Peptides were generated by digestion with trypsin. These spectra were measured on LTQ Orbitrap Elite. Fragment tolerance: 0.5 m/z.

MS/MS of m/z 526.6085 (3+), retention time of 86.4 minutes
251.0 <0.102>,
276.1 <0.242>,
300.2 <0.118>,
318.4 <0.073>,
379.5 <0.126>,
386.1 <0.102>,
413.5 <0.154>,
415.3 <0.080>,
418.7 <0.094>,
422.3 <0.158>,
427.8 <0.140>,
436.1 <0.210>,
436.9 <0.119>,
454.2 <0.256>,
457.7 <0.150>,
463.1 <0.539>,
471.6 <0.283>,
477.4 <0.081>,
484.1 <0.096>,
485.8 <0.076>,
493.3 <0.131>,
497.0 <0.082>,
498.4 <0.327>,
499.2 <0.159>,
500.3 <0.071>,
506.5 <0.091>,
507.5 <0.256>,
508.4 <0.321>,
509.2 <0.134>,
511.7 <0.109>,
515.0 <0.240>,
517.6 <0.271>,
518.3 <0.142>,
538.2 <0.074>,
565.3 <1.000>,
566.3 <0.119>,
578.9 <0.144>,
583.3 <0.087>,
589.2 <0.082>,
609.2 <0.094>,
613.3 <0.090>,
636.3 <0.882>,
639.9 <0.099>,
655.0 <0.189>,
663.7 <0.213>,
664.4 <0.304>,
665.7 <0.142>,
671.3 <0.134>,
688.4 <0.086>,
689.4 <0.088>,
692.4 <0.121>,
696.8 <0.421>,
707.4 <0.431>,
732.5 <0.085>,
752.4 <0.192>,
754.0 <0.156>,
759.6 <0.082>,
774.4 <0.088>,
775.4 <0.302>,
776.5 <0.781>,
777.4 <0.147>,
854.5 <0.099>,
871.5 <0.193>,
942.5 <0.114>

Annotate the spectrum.
y(4) = 508.4, y(5) +G = 565.3, y(6) +A = 636.3, y(7) +A = 707.4, y(11)++ = 589.2, y(12)++ +T = 639.9, y(13)++ +N = 696.8, y(14)++ +N = 754.0, b(5) = 538.2, b(8)++ +YGL = 436.1, b(9)++ +A = 471.6, b(10)-H2O++ = 498.4, y(5) 13C = 566.3

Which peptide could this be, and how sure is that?
* ANNTHYGLAAGIFTK (confident, 99%)